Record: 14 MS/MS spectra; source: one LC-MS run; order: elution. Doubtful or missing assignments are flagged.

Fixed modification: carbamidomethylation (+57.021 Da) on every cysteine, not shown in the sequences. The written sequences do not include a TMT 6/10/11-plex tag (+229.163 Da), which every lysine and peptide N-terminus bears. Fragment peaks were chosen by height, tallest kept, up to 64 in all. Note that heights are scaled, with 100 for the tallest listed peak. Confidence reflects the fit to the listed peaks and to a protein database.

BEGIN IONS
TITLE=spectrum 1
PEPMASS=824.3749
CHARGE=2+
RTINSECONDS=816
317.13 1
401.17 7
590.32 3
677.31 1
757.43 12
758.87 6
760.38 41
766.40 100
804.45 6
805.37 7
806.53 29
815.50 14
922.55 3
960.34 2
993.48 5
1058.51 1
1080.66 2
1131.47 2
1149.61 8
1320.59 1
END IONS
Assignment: SSSVSSSAASS(+79.97)PER
P(correct): 85%
Competing matches: something unlisted 15%
Elemental formula: C59[13C]4H108N18[15N]O30P
Theoretical neutral mass: 1646.7352 Da
Error: +0.1 ppm
Protein match: PH-interacting protein (PHIP, Q8WWQ0)
Location: 1447-1460
Peak assignments: b1 at 317.13, y3 at 401.17, b4 at 590.32, b5 at 677.31, parent-H2O++ at 815.50, b8 at 922.55, y10-H3PO4 at 960.34, b9 at 993.48, b10 at 1080.66, b11-H3PO4 at 1149.61

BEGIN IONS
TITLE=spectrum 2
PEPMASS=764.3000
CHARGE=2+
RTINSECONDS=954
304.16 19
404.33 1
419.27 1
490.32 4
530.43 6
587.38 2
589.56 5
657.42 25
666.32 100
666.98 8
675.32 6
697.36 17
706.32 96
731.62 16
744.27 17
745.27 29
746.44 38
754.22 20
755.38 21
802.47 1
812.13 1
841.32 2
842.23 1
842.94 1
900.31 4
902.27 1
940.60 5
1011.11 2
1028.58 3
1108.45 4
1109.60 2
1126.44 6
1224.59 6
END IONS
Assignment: SSGS(+79.97)GS(+79.97)SVADER
P(correct): 40%
Competing matches: SSGS(+79.97)GSS(+79.97)VADER 25%; S(+79.97)SGSGS(+79.97)SVADER 10%; SS(+79.97)GSGS(+79.97)SVADER 10%; something unlisted 15%
Localization is not certain.
Protein match: GRB2-associated-binding protein 1 (GAB1, Q13480)
Location: 645-656
Peak assignments for the leading candidate: y2 at 304.16, b2 at 404.33, y3 at 419.27, y4 at 490.32, b4-H3PO4 at 530.43, b5-H3PO4 at 587.38, y5 at 589.56, a5 at 657.42, y7-H3PO4 at 745.27, b6-H3PO4 at 754.22, parent-H2O++ at 755.38, y8-H3PO4 at 802.47, b7-H3PO4 at 841.32, y8 at 900.31, b8-H3PO4 at 940.60, b10-H3PO4 at 1126.44, b10 at 1224.59

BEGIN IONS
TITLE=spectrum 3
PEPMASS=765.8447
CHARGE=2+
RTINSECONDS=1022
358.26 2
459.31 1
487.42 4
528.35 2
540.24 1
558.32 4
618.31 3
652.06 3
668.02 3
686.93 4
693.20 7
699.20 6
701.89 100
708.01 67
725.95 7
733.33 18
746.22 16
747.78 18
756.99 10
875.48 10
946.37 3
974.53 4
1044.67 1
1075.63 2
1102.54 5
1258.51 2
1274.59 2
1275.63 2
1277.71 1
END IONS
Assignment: QEMQEVQSS(+79.97)R
P(correct): 55%
Competing matches: QEMQEVQS(+79.97)SR 45%
Localization is not certain.
Protein match: Heterogeneous nuclear ribonucleoproteins A2/B1 (HNRNPA2B1, P22626)
Location: 191-200
Peak assignments for the leading candidate: b1 at 358.26, b2 at 487.42, y4-NH3 at 540.24, y5-H3PO4 at 558.32, b3 at 618.31, b4 at 746.22, parent-H2O++ at 756.99, b5 at 875.48, b6 at 974.53, y9-H3PO4 at 1075.63, b7 at 1102.54, b9-H3PO4 at 1258.51

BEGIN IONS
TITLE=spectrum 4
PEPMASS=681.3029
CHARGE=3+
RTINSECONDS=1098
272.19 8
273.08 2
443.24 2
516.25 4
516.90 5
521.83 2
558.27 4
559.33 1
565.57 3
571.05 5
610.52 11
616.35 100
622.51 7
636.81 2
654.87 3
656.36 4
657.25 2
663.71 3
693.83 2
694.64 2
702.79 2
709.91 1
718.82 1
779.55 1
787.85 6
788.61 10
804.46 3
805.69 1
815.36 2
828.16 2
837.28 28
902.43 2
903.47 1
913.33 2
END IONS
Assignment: S(+79.97)GSDAGEARPPTPAS(+79.97)PR
P(correct): 50%
Competing matches: SGS(+79.97)DAGEARPPTPAS(+79.97)PR 40%
Localization is not certain.
Protein match: Signal-induced proliferation-associated protein 1 (SIPA1, Q96FS4)
Location: 53-69
Peak assignments for the leading candidate: y2 at 272.19, b3-H3PO4 at 443.24, y10-H3PO4++ at 516.25, b9-H3PO4++ at 521.83, b4-H3PO4 at 558.27, b4-H3PO4 isotope at 559.33, y10++ at 565.57, b10-H2O++ or y6-H3PO4 at 610.52, b4 at 656.36, b4 isotope at 657.25, y8-H3PO4 at 804.46, b7-H3PO4 at 815.36, b15-H3PO4++ at 837.28, y8 at 902.43, y8 isotope at 903.47

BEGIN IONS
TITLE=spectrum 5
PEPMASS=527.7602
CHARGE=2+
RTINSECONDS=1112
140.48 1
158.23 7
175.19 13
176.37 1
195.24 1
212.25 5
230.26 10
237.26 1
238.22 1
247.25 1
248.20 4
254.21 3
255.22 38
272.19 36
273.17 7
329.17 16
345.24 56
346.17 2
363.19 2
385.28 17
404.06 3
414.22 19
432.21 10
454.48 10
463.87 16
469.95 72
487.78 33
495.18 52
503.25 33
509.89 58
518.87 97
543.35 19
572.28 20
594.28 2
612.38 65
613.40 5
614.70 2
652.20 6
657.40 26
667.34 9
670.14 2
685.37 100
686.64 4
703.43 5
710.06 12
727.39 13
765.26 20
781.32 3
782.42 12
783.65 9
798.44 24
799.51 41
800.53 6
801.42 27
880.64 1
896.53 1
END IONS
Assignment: DSAS(+79.97)LPR
P(correct): 90%
Competing matches: DS(+79.97)ASLPR 5%
Localization is not certain.
Elemental formula: C38[13C]4H73N11[15N]O17P
Theoretical neutral mass: 1053.5059 Da
Error: -0.0 ppm
Peak assignments for the leading candidate: y1-NH3 at 158.23, y1 at 175.19, y2-H2O at 254.21, y2 at 272.19, b1 at 345.24, y3 at 385.28, b2-H2O at 414.22, b2 at 432.21, b3 at 503.25, parent-H2O++ at 518.87, b4-H3PO4 at 572.28, y6-H3PO4 at 612.38, y6-H3PO4 isotope at 613.40, b4-H2O at 652.20, b4 at 670.14, b5-H3PO4 at 685.37, b5-H2O at 765.26, b6-H3PO4 at 782.42

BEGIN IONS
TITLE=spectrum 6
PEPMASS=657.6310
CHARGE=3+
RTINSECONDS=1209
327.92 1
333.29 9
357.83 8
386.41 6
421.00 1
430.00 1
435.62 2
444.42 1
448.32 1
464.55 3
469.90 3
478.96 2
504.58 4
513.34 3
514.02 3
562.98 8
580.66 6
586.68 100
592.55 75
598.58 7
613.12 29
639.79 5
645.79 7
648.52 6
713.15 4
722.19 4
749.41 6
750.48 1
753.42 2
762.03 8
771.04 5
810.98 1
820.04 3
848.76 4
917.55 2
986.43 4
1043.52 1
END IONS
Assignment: S(+79.97)RTASGSS(+79.97)VTSLDGTR
P(correct): 30%
Competing matches: SRTAS(+79.97)GSS(+79.97)VTSLDGTR 20%; S(+79.97)RTASGS(+79.97)SVTSLDGTR 15%; SRTAS(+79.97)GS(+79.97)SVTSLDGTR 10%; something unlisted 25%
Localization is not certain.
Peak assignments for the leading candidate: y3 at 333.29, b5-H3PO4++ at 357.83, b6-H3PO4++ at 386.41, b6++ at 435.62, b8-H3PO4++ at 513.34, y11++ at 580.66, b10-H3PO4++ at 613.12, y6 at 648.52, y7 at 749.41, y7 isotope at 750.48, b12++ at 762.03, b13-H3PO4++ at 771.04, b13++ at 820.04, y9-H3PO4 at 917.55

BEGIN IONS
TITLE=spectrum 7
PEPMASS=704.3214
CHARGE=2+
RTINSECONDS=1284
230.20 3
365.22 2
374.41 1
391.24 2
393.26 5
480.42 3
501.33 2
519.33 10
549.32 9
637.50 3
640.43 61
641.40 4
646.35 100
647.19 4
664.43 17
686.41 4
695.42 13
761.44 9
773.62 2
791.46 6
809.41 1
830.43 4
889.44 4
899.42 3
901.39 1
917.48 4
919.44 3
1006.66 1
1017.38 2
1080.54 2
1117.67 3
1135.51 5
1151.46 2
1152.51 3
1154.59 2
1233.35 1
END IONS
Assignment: YSS(+79.97)LEQSER
P(correct): 98%
Elemental formula: C53[13C]4H92N14[15N]O24P
Theoretical neutral mass: 1406.6282 Da
Error: +0.0 ppm
Protein match: Snurportin-1 (SNUPN, O95149)
Location: 35-43
Peak assignments: y3 at 391.24, b1 at 393.26, b2 at 480.42, y4-H2O at 501.33, y4 at 519.33, b3-H3PO4 at 549.32, parent-H2O++ at 695.42, y6 at 761.44, b5-H3PO4 at 791.46, y7-H3PO4 at 830.43, b5 at 889.44, y8-H3PO4 at 917.48, b6-H3PO4 at 919.44, b7-H3PO4 at 1006.66, b8-H3PO4 at 1135.51

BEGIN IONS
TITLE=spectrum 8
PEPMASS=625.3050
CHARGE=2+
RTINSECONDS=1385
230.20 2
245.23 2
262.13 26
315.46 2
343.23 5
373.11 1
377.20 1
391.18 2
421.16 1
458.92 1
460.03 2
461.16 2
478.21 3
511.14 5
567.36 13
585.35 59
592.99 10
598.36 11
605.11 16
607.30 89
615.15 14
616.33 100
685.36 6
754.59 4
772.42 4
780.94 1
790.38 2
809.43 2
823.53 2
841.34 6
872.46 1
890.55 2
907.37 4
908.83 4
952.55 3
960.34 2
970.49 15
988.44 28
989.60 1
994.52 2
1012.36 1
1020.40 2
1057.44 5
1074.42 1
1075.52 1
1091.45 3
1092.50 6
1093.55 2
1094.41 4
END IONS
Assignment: LY(+79.97)VSSESR
P(correct): 80%
Competing matches: LYVS(+79.97)SESR 15%
Localization is not certain.
Protein match: Tyrosine-protein kinase ABL1 (ABL1, P00519)
Location: 184-191
Peak assignments for the leading candidate: y2-NH3 at 245.23, y2 at 262.13, b1 at 343.23, y3 at 391.18, y4-NH3 at 461.16, y4 at 478.21, parent-H2O++ at 616.33, b3 at 685.36, b4 at 772.42, b5-H2O at 841.34, y7 at 907.37, b6-H2O at 970.49, b6 at 988.44, b6 isotope at 989.60, b7-H2O at 1057.44

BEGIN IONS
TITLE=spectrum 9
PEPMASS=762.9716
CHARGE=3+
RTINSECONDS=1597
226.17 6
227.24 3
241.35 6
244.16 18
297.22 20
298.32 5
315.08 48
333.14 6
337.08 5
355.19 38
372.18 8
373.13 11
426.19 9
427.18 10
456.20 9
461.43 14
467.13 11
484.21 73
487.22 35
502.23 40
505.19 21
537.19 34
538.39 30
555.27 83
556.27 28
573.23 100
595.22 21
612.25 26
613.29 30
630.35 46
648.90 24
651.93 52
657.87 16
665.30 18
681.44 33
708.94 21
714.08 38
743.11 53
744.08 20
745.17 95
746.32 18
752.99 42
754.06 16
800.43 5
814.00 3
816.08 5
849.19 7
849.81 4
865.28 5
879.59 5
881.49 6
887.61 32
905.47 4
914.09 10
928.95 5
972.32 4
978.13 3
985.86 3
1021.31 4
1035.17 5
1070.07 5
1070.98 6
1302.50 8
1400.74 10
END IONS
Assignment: AADPPAENS(+79.97)S(+79.97)APEAEQGGAE
P(correct): 90%
Elemental formula: C84[13C]4H138N23[15N]O43P2
Theoretical neutral mass: 2285.8929 Da
Error: +0.0 ppm
Protein match: Y-box-binding protein 1 (YBX1, P67809)
Location: 305-324
Peak assignments: b3++ at 244.16, y4 at 333.14, b2 at 372.18, y5 at 461.43, b3 at 487.22, b11-H3PO4++ at 651.93, b10++ at 665.30, b5 at 681.44, b14-H3PO4++ at 800.43, b13++ at 814.00, b15-H3PO4++ at 865.28, b7 at 881.49, y9 at 887.61, b15++ at 914.09, b16-H3PO4++ at 928.95, b16++ at 978.13, b18-H3PO4++ at 985.86, b18++ at 1035.17, b11-H3PO4 at 1302.50, b11 at 1400.74

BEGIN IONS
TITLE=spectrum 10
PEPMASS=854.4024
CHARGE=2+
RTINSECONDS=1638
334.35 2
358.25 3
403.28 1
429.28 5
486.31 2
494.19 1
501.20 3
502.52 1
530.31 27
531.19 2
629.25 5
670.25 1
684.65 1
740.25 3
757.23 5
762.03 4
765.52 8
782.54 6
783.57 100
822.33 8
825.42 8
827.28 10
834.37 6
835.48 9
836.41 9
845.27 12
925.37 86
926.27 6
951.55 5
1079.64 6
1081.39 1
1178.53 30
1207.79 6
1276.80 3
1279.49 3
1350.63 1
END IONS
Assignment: QATPGVPAQQS(+79.97)PSM
P(correct): 85%
Competing matches: QATPGVPAQQSPS(+79.97)M 15%
Localization is not certain.
Elemental formula: C66[13C]4H116N18[15N]O26PS
Theoretical neutral mass: 1706.7902 Da
Error: +0.0 ppm
Protein match: Lysine-specific histone demethylase 1A (KDM1A, O60341)
Location: 839-852
Peak assignments for the leading candidate: y3 at 334.35, b1 at 358.25, y4-H3PO4 at 403.28, b2 at 429.28, y4 at 501.20, b3 at 530.31, y5 at 629.25, y6-NH3 at 740.25, y6 at 757.23, b6-H2O at 765.52, b6 at 783.57, y8-H3PO4 at 827.28, parent-H2O++ at 845.27, y8 at 925.37, y8 isotope at 926.27, b8 at 951.55, b9 at 1079.64, y11 at 1178.53, b10 at 1207.79, b11-H3PO4 at 1276.80, y12 at 1279.49, y13 at 1350.63

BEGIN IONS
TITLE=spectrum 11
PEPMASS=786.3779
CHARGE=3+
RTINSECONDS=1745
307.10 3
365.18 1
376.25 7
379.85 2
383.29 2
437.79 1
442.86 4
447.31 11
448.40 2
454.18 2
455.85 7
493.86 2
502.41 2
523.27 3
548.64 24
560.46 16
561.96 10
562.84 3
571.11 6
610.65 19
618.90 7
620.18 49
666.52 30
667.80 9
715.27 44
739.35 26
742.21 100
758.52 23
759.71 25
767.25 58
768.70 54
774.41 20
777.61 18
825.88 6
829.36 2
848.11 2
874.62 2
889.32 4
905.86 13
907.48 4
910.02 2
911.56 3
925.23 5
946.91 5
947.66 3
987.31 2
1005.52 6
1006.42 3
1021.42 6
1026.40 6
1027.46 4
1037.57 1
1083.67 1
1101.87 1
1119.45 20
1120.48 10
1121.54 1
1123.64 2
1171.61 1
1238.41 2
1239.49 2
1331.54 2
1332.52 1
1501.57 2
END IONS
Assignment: S(+79.97)HSSPSLNPDTS(+79.97)PITAK
P(correct): 50%
Competing matches: SHSS(+79.97)PSLNPDTS(+79.97)PITAK 35%; SHS(+79.97)SPSLNPDTS(+79.97)PITAK 15%
Localization is not certain.
Protein match: PH and SEC7 domain-containing protein 3 (PSD3, Q9NYI0)
Location: 1009-1025
Peak assignments for the leading candidate: y1 at 376.25, y5++ at 379.85, y2 at 447.31, y2 isotope at 448.40, b7-H3PO4++ at 454.18, b3-H3PO4 at 523.27, b8++ at 560.46, y9++ at 620.18, b10++ at 666.52, b11-H3PO4++ or y10-H2O++ at 667.80, y5 at 758.52, y13++ at 825.88, b14++ at 905.86, b15-H2O++ at 946.91, b7 at 1005.52, b7 isotope at 1006.42, b8-H3PO4 at 1021.42, y7 at 1026.40, y7 isotope at 1027.46, b8 at 1119.45, b8 isotope at 1120.48, y8-H2O at 1123.64, b10 at 1331.54, b10 isotope at 1332.52, b12-H3PO4 at 1501.57

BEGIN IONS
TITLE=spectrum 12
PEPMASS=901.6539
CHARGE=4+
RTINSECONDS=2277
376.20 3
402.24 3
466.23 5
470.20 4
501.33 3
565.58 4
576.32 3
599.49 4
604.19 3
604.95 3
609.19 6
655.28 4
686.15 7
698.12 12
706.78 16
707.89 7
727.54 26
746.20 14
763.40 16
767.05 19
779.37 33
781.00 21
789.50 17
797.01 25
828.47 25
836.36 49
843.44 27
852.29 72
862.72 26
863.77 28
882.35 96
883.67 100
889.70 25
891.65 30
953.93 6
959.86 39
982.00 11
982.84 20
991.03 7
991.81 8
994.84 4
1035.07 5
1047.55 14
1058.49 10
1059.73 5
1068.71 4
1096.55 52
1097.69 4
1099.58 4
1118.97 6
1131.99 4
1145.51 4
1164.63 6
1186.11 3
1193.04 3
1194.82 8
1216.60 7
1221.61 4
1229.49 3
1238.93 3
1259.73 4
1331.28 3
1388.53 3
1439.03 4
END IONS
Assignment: VDGETASDS(+79.97)ESRAES(+79.97)APLPVSADDTPEVLNR
P(correct): 20%
Competing matches: VDGETAS(+79.97)DSESRAES(+79.97)APLPVSADDTPEVLNR 15%; VDGETASDSES(+79.97)RAES(+79.97)APLPVSADDTPEVLNR 10%; VDGETASDS(+79.97)ES(+79.97)RAESAPLPVSADDTPEVLNR 10%; something unlisted 45%
Localization is not certain.
Peak assignments for the leading candidate: y3 at 402.24, y10++ at 565.58, y6 at 727.54, y22-H3PO4+++ at 779.37, y7 at 828.47, y17-H3PO4++ at 882.35, b7 at 889.70, y19-H3PO4++ at 982.00, b17-H3PO4++ at 991.03, b18-H3PO4++ at 1047.55, y9 at 1058.49, b18++ at 1096.55, b20++ at 1194.82, y11 at 1216.60, b23++ at 1331.28

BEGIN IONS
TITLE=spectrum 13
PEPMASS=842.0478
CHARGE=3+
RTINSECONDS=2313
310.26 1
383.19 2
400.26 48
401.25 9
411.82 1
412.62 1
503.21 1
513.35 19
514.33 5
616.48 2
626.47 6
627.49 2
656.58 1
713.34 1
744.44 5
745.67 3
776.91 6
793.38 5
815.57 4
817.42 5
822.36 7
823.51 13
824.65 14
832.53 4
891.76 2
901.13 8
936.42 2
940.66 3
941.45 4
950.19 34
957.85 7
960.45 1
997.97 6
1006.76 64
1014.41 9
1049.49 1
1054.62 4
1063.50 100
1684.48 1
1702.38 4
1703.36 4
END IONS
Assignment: DSALQDTDDS(+79.97)DDDPVLIPGAR
P(correct): 85%
Competing matches: DSALQDT(+79.97)DDSDDDPVLIPGAR 5%
Localization is not certain.
Elemental formula: C98[13C]4H164N26[15N]O45P
Theoretical neutral mass: 2523.1217 Da
Error: -0.0 ppm
Protein match: DDB1- and CUL4-associated factor 6 (DCAF6, Q58WW2)
Location: 648-668
Peak assignments for the leading candidate: y4-NH3 at 383.19, y4 at 400.26, y4 isotope at 401.25, b3 at 503.21, y5 at 513.35, y5 isotope at 514.33, b4 at 616.48, y6 at 626.47, y6 isotope at 627.49, b5 at 744.44, y15-H2O++ at 824.65, b15-H3PO4++ at 901.13, b15++ at 950.19, b7 at 960.45, b16++ at 1006.76, b17-H3PO4++ at 1014.41

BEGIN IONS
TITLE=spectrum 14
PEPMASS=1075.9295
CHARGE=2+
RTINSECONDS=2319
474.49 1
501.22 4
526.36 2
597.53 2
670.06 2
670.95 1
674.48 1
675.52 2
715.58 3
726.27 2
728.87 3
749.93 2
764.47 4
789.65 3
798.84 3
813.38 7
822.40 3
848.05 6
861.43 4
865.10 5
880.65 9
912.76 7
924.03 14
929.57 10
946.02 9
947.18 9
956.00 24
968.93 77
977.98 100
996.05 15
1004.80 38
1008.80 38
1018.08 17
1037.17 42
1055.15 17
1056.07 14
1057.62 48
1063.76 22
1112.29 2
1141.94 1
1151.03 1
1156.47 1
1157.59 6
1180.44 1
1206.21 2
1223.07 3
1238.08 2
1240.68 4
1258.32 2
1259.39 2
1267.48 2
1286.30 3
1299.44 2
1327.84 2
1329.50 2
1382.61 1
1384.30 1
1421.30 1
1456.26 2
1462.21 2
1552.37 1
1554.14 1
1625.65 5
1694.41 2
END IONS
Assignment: RDSSWS(+79.97)ETS(+79.97)EASYSGL
P(correct): 75%
Competing matches: RDSSWS(+79.97)ET(+79.97)SEASYSGL 5%; something unlisted 20%
Localization is not certain.
Peak assignments for the leading candidate: b2 at 501.22, y6 at 597.53, b4 at 675.52, b10-H3PO4++ at 728.87, b11-H3PO4++ at 764.47, b11++ at 813.38, b5 at 861.43, b13-H2O++ at 929.57, b7 at 1157.59, b8-H2O at 1240.68, b11 at 1625.65

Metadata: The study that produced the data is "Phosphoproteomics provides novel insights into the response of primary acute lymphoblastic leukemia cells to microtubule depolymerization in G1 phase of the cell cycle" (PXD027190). The sample comes from Homo sapiens. The study asks which protein expression and phosphorylation changes follow microtubule depolymerization by vincristine in G1-phase primary acute lymphoblastic leukemia cells. Elutriated G1 cells were treated with vehicle or vincristine for 12 h, with or without palbociclib pretreatment to block death induction, in biological triplicate and measured by TMT-multiplexed phosphoproteomics and total proteomics. RIPA lysis, FASP trypsin/LysC digestion, TMT10-plex labelling, TiO2 and Fe-NTA phosphopeptide enrichment, basic pH RP fractionation into 18 super-fractions, nanoLC C18, Orbitrap Fusion Lumos SPS-MS3. The proteins underwent trypsin digestion. Mass spectrometer used: Orbitrap Fusion Lumos. MS2 resolution: low (0.5 m/z tolerance).